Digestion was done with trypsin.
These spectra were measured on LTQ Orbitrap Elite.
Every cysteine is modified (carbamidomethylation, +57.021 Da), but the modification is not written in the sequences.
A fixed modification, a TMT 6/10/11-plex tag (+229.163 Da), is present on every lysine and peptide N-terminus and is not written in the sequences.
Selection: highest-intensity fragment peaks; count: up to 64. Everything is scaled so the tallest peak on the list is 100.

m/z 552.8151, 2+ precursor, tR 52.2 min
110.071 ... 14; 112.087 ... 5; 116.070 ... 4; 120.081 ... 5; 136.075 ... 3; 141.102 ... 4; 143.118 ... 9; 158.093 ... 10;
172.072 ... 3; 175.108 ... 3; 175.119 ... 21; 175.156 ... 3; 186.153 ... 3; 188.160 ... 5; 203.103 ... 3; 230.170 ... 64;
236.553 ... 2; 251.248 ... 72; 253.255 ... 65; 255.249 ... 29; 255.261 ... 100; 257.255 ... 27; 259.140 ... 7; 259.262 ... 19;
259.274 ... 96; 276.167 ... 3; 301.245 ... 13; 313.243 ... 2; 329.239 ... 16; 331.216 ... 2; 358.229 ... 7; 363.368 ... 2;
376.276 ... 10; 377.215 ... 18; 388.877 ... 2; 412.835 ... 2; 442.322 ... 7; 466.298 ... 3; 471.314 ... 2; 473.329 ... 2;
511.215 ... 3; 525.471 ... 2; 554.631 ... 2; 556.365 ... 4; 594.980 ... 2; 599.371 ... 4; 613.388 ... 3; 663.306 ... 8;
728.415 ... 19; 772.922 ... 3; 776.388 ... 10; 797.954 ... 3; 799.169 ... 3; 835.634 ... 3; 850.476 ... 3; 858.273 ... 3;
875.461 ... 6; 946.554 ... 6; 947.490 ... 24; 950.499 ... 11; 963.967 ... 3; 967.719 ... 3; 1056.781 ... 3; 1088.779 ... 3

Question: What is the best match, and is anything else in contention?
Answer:
1) VLNGDTTR, 0.99

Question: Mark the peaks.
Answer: 112.087 imm. R-NH3 | 158.093 y1-NH3 | 175.119 y1 | 230.170 intact tag | 259.140 y2-NH3 | 276.167 y2 | 301.245 a1 | 329.239 b1 | 377.215 y3 | 442.322 b2 | 556.365 b3 | 613.388 b4 | 663.306 y6 | 728.415 b5 | 776.388 y7

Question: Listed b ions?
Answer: b1, b2, b3, b4 and b5.